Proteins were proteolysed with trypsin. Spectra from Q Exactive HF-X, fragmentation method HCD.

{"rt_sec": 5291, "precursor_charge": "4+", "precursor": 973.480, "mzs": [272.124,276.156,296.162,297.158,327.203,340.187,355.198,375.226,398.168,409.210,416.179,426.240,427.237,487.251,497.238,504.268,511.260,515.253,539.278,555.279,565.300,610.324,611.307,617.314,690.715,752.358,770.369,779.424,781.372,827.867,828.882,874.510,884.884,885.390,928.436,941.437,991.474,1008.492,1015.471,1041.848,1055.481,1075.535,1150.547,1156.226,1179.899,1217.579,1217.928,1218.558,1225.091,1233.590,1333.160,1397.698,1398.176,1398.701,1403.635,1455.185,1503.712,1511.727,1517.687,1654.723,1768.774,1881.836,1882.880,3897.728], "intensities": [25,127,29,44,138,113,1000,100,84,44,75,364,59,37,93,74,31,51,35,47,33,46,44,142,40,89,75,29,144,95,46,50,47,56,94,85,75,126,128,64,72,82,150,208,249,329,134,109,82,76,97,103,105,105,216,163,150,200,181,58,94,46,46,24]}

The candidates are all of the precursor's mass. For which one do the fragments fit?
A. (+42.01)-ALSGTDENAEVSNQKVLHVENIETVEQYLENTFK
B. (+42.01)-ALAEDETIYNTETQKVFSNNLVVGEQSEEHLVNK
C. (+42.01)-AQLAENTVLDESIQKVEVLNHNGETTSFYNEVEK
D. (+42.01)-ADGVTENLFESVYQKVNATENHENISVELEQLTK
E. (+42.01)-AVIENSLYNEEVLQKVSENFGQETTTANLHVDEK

(+42.01)-AQLAENTVLDESIQKVEVLNHNGETTSFYNEVEK, option C.

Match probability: 0.99
Identified fragments:
y2: 276.156
y3: 375.226
y4: 504.268
y6: 781.372
y7: 928.436
y8: 1015.471
y10: 1217.579
y12: 1403.635
y13: 1517.687
y14: 1654.723
y14^2: 827.867
y15: 1768.774
y15^2: 884.884
y16: 1881.836
y16^2: 941.437
y18^2: 1055.481
y23^2: 1333.160
y24^2: 1397.698
y25^2: 1455.185
y26^2: 1511.727
b3: 355.198
b4: 426.240
b5: 555.279
b7: 770.369
b4-NH3: 409.210
b7-H2O: 752.358
a3: 327.203
internal SFY: 398.168
internal AENT: 416.179
y15^2 M+1: 885.390